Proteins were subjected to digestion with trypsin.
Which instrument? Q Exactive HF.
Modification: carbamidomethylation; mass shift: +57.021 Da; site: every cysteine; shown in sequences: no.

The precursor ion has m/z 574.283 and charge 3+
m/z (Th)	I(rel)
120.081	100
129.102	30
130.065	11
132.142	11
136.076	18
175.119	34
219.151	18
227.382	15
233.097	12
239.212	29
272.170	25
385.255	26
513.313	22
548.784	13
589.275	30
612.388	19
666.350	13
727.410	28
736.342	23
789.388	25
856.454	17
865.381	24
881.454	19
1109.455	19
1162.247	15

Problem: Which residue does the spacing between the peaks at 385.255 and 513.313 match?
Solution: Difference 128.058, in line with glutamine (Q) (residue mass 128.059).

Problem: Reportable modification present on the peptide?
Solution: None to report.

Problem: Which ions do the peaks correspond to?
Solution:
- imm F, 120.081
- y1, 175.119
- y2, 272.170
- y3, 385.255
- y4, 513.313
- b5, 589.275
- y5, 612.388
- y6, 727.410
- b6, 736.342
- y7, 856.454
- b7, 865.381
- b9, 1109.455

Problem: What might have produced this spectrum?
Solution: MRETAFEEDVQLPR
Reliability: confident
Alternative assignments: none

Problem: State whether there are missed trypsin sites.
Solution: 1 found, after R2.

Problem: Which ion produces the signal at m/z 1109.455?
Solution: The ion b9 accounts for m/z 1109.455: the first 9 residues (MRETAFEED), charge 1+.